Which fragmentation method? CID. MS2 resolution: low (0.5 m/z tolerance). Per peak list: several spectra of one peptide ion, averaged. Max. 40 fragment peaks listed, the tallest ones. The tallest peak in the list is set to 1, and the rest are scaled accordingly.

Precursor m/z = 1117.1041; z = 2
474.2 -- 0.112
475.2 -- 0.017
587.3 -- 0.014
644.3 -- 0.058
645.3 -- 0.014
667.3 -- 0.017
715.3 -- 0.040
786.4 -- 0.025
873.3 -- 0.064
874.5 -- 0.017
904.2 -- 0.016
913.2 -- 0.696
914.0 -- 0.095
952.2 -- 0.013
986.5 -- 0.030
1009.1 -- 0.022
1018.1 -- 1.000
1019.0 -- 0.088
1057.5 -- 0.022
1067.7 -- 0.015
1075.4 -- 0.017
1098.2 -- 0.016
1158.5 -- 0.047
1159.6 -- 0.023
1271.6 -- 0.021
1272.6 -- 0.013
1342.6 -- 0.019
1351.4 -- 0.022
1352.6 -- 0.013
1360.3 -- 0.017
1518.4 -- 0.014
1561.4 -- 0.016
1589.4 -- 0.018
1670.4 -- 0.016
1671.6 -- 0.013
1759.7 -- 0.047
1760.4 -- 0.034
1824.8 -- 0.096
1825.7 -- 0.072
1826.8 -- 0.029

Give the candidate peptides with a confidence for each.
VVPLPGPC[Carbamidomethyl]AAITALSAAGLPSDR
Confidence: 99%

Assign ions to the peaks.
474.2 [y4], 475.2 [y4 13C], 587.3 [y5], 644.3 [y6], 645.3 [y6 13C], 715.3 [y7], 786.4 [y8], 913.2 [y19²⁺], 986.5 [y10], 1009.1 [y21-H2O²⁺], 1018.1 [y21²⁺], 1271.6 [y13], 1272.6 [y13 13C], 1759.7 [b19], 1824.8 [y19], 1825.7 [y19 13C]